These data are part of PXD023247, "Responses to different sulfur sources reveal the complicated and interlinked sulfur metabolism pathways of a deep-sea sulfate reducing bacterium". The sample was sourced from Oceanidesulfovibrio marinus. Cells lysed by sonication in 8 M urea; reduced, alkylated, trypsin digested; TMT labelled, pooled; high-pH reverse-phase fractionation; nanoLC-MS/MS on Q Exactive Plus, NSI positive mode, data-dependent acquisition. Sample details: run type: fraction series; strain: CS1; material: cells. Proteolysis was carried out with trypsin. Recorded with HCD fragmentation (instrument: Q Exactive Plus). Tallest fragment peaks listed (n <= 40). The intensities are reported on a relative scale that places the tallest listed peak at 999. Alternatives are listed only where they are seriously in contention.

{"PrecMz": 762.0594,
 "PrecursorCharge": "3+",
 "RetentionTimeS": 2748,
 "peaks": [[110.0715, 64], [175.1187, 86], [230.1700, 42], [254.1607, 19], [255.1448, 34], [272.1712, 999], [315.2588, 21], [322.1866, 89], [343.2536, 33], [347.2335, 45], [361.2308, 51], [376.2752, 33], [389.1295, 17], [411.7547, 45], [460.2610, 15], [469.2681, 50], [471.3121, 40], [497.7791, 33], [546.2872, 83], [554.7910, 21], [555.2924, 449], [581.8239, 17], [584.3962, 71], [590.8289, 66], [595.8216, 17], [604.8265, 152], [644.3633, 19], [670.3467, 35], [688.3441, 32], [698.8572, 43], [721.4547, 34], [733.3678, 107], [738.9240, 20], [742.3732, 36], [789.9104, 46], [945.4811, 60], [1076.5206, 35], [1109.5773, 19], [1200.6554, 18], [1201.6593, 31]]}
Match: (+229.16)-IQLHTDGDVMGSLMAVDPR, very strong
Chemical formula: C94[13C]4H163N26[15N]O31S2; Calculated monoisotopic mass: 2283.1554 Da; Matched intensity: 89%; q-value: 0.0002; Organism: Oceanidesulfovibrio marinus; Measured neutral mass: 2283.156 Da
Assignments: 110.0715 (imm. H), 175.1187 (y1), 230.1700 (cleaved tag), 254.1607 (y2-H2O), 255.1448 (y2-NH3), 272.1712 (y2), 315.2588 (a1), 343.2536 (b1), 361.2308 (b4 2+), 389.1295 (internal TDGD), 411.7547 (b5 2+), 460.2610 (b6-H2O 2+), 469.2681 (b6 2+), 471.3121 (b2), 497.7791 (b7 2+), 546.2872 (b8-H2O 2+), 555.2924 (b8 2+), 584.3962 (b3), 595.8216 (b9-H2O 2+), 604.8265 (b9 2+), 670.3467 (b10 2+), 688.3441 (y6), 698.8572 (b11 2+), 721.4547 (b4), 733.3678 (b12-H2O 2+), 742.3732 (b12 2+), 789.9104 (b13-H2O 2+), 945.4811 (y9), 1076.5206 (y10), 1109.5773 (b8)